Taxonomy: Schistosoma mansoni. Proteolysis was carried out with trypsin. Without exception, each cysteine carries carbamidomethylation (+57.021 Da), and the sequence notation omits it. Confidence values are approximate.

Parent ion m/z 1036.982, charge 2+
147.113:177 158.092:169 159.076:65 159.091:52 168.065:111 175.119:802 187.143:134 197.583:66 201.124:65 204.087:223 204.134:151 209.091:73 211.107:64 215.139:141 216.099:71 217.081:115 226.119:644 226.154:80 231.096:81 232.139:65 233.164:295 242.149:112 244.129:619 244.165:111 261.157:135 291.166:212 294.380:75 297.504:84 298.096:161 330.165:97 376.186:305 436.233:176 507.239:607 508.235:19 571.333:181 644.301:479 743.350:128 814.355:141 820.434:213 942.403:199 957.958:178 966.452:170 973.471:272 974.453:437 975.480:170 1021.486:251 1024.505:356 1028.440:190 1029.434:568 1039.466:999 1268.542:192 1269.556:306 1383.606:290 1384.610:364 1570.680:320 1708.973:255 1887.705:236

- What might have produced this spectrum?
  * LFDKWNLQSHCHSESGK | high

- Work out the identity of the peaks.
  147.113 -> y1, 159.091 -> W immonium, 204.134 -> y2, 233.164 -> a2, 261.157 -> b2, 291.166 -> y3, 376.186 -> b3, 507.239 -> y5, 644.301 -> y6, 1269.556 -> y11, 1383.606 -> y12, 1384.610 -> y12 isotope

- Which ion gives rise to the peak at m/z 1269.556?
  The peak at m/z 1269.556 is the ion y11, which here means the last 11 residues (LQSHCHSESGK), charge 1+.

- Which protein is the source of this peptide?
  TPM domain-containing protein (G4VT07), residues 129 to 145 (not unique: other genes encoding it, 1).

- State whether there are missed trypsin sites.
  1 altogether: after K4.

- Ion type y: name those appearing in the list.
  y1, y2, y3, y5, y6, y11 and y12.